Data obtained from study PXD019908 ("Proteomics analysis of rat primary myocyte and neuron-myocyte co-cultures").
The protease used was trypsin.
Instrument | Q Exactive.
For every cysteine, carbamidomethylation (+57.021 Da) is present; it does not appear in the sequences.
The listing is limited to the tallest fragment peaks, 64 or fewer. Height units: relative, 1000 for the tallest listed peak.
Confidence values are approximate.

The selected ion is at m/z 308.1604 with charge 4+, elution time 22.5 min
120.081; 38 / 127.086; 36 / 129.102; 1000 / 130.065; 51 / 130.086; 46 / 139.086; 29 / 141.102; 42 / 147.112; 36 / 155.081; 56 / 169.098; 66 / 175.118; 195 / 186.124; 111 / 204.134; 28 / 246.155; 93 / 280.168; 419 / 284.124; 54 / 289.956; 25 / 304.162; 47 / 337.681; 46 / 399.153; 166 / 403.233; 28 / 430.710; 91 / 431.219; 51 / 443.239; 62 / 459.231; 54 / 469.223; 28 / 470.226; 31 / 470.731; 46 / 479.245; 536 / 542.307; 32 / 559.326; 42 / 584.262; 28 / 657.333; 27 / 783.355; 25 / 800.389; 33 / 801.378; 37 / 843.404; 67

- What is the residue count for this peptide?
  11 residues in total.

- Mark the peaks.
  * 175.118 = y1
* 304.162 = y2
* 559.326 = y4
* 280.168 = y4^2+
* 337.681 = y5^2+
* 430.710 = y7^2+
* 479.245 = y8^2+
* 443.239 = y3-17
* 542.307 = y4-17
* 657.333 = y5-17
* 843.404 = y7-17
* 470.226 = y8-18^2+
* 470.731 = y8-17^2+
* 127.086 = internal-PG-28
* 155.081 = internal-PG
* 186.124 = internal-GK
* 284.124 = internal-PGE

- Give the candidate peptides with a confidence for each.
  1. SGKPGEDVRER	near certain, 99%

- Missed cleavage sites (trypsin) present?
  1: after R9.

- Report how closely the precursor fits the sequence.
  The calculated m/z comes out at 308.1613, for an error of -2.9 ppm.